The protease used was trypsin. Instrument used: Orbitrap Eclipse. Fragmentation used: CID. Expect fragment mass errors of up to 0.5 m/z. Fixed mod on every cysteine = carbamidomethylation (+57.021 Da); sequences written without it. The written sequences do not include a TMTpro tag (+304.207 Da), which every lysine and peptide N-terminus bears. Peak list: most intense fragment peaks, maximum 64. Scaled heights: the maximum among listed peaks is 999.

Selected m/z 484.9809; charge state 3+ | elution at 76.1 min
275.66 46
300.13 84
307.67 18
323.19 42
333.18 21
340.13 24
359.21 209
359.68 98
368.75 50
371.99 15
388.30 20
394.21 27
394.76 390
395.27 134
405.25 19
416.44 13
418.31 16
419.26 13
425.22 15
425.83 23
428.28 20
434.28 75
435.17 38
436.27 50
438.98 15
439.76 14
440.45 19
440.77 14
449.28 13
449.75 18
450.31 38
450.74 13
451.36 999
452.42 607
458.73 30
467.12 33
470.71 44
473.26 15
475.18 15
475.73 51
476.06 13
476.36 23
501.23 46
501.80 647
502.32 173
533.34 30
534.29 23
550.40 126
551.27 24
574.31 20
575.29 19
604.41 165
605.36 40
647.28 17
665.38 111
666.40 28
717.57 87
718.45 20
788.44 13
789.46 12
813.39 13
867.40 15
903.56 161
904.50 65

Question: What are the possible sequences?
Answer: SLVLADVK
Assignment confidence: almost certain, 99%

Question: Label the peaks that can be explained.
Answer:
ion	m/z
y2^2	275.66
y3^2	333.18
b4^2	359.21
y4^2	368.75
b5^2	394.76
y1-NH3	434.28
y1	451.36
b7^2	501.80
y2-NH3	533.34
y2	550.40
y2 M+1	551.27
b3	604.41
b3 M+1	605.36
y3	665.38
y3 M+1	666.40
b4	717.57
b6	903.56
b6 M+1	904.50

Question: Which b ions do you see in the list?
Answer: b3, b4, b5, b6 and b7.

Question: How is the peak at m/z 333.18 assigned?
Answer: The annotation at m/z 333.18 is y3^2, which stands for the last 3 residues (DVK), charge 2+.